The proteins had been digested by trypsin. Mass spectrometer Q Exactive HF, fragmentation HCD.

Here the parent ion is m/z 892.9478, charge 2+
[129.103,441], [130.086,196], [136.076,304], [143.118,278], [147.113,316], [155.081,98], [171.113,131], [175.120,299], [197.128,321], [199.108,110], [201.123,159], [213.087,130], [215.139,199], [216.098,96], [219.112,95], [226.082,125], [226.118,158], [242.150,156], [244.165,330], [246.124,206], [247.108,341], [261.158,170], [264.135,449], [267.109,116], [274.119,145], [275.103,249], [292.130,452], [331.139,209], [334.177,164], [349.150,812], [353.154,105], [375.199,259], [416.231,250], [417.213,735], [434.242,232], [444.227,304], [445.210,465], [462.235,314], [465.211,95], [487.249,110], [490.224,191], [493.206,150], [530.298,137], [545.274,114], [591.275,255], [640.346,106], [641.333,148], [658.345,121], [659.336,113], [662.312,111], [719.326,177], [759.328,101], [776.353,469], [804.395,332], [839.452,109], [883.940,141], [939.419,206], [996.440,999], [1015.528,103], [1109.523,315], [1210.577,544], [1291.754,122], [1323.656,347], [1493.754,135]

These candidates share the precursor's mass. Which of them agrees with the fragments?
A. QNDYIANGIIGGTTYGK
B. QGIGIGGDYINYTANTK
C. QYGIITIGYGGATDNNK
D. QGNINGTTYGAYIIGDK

Option C, QYGIITIGYGGATDNNK.

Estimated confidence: almost certain, 99%
Ions assigned: [(129.10, "y1-H2O"), (130.09, "y1-NH3"), (136.08, "immonium Y"), (143.12, "int(GI-CO)"), (147.11, "y1"), (171.11, "int(GI)"), (197.13, "int(IT-H2O)"), (215.14, "int(IT)"), (261.16, "y2"), (264.14, "a2"), (274.12, "b2-H2O"), (275.10, "b2-NH3"), (292.13, "b2"), (331.14, "b3-H2O"), (334.18, "int(YGI)"), (349.15, "b3"), (375.20, "y3"), (434.24, "a4"), (444.23, "b4-H2O"), (445.21, "b4-NH3"), (462.24, "b4"), (490.22, "y4"), (591.28, "y5"), (659.34, "b6-NH3"), (662.31, "y6"), (719.33, "y7"), (759.33, "y8-NH3"), (776.35, "y8"), (883.94, "parent-H2O^2"), (939.42, "y9"), (996.44, "y10"), (1109.52, "y11"), (1210.58, "y12"), (1323.66, "y13"), (1493.75, "y15")]